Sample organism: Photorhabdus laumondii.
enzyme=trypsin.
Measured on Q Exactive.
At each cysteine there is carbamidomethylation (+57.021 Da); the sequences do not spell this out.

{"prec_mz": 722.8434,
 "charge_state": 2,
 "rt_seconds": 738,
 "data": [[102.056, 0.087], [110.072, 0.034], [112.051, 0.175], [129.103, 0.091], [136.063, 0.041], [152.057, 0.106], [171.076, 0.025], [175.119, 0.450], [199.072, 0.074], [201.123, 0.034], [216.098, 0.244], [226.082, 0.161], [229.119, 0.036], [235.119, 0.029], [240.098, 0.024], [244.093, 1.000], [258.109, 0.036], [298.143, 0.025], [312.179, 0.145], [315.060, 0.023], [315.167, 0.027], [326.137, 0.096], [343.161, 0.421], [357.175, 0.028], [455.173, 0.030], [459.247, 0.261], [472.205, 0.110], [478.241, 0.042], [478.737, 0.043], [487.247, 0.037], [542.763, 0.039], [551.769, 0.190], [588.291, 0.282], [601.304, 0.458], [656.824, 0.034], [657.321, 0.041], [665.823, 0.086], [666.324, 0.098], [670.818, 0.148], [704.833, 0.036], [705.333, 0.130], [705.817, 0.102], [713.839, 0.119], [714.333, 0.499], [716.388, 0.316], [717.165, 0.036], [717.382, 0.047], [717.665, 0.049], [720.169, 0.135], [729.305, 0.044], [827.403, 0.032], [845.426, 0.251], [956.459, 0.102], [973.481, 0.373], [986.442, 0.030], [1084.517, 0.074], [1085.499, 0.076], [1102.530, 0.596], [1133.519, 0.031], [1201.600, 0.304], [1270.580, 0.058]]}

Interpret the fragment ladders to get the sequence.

Since the precursor at m/z 722.8434 has charge 2+, its neutral mass is 1443.672 Da.

y ladder from the C-terminus, baseline water + proton = 19.018:
y1 175.119: +156.101 = R
y2 312.179: +137.060 = H
y3 459.247: +147.068 = F
y4 588.291: +129.044 = E
y5 716.388: +128.097 = K
y6 845.426: +129.038 = E
y7 973.481: +128.055 = Q
y8 1102.530: +129.049 = E
y9 1201.600: +99.070 = V
From the final y ion to the whole peptide (MH+): 243.08 = a gap, perhaps D + Q, or E + N

For the b series, read from the N-terminus and start from a proton (1.007):
b2 244.093: +243.086 = a gap, perhaps D + Q, or E + N, or G + W
b3 343.161: +99.068 = V
b4 472.205: +129.044 = E
b6 729.305: +257.100 = a gap, perhaps A + W, or C(+57.02) + P, or E + Q
b8 986.442: +257.137 = a gap, perhaps E + K, or R + T
b9 1133.519: +147.077 = F
b10 1270.580: +137.061 = H
From the final b ion to the whole peptide (MH+ minus water): 156.09 = R

Putting the steps together: <243.086>VEQEKEFHR. This is not a full sequence.

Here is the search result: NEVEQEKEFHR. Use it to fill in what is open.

NE accounts for the 243.086 gap (calc. 243.086).
Whole peptide: calculated 1443.674 Da, measured 1443.672.

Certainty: 0.99
Peak identities: 175.119 y1 +R; 312.179 y2 +H; 459.247 y3 +F; 588.291 y4 +E; 716.388 y5 +K; 845.426 y6 +E; 973.481 y7 +Q; 487.247 y7++; 1102.530 y8 +E; 551.769 y8++; 1201.600 y9 +V; 601.304 y9++; 665.823 y10++ +E; 244.093 b2 +NE; 343.161 b3 +V; 472.205 b4 +E; 729.305 b6 +QE; 986.442 b8 +KE; 1133.519 b9 +F; 1270.580 b10 +H; 956.459 y7-NH3; 478.241 y7-H2O++; 478.737 y7-NH3++; 1084.517 y8-H2O; 1085.499 y8-NH3; 542.763 y8-H2O++; 656.824 y10-H2O++; 226.082 b2-H2O; 326.137 b3-NH3; 455.173 b4-NH3; 216.098 a2; 315.167 a3; 713.839 p-H2O++; 714.333 p-NH3++; 201.123 EV-CO internal; 229.119 EV internal; 240.098 EQ-H2O internal; 258.109 EQ internal; 357.175 VEQ internal; 102.056 immonium E; 110.072 immonium H; 657.321 y10-H2O++ iso1; 666.324 y10++ iso1; 717.382 y5 iso1